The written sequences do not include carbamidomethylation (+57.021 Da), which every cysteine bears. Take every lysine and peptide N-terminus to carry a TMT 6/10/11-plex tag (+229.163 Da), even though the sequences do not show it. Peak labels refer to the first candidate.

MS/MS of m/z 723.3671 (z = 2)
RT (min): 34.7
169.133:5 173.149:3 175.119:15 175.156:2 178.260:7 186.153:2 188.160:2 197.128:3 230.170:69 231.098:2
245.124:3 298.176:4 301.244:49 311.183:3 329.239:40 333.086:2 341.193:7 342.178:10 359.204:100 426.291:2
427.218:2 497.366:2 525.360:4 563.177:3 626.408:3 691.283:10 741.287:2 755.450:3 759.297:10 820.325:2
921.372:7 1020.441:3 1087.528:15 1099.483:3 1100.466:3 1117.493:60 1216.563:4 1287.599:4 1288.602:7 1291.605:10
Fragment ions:
175.12	y1 +R
359.20	y3 +PS
691.28	y6 +GCD
820.33	y7 +E
921.37	y8 +T
1020.44	y9 +V
1117.49	y10 +P
329.24	b1 +V
426.29	b2 +P
525.36	b3 +V
626.41	b4 +T
755.45	b5 +E
1087.53	b8 +GCD
245.12	y2-NH3
341.19	y3-H2O
342.18	y3-NH3
1099.48	y10-H2O
1100.47	y10-NH3
301.24	a1
497.37	a3
169.13	int(PV-CO)
197.13	int(PV)
231.10	int(TE)
298.18	int(PVT)
333.09	int(GCD)
427.22	int(PVTE)
230.17	intact tag
Sequences that fit:
#1 VPVTEGCDPSR (0.99)
Modifications: only the fixed ones
Elemental formula: C57[13C]4H101N16[15N]O21S
Precursor mass error: +0.9 ppm
Matched intensity: 88%
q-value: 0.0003

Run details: Source species: Cricetulus griseus. The study compares the proteomes of antibody-producing Chinese hamster lung (CHL-YN) cells, antibody-producing CHO-K1 cells and Chinese hamster lung tissue. The aim is to find which features of the fast-growing CHL-YN host come from the tissue and which are unique to the cell line. Biological triplicates of each group were TMT10plex-labelled, pooled and fractionated into 24 fractions, so each run holds all groups. The sample: tmt channels: CHO-K1-IgG cells, CHL-YN-IgG cells, lung tissue (triplicates); fraction: 23. The digestion used trypsin. Acquired on Orbitrap Fusion Lumos with HCD.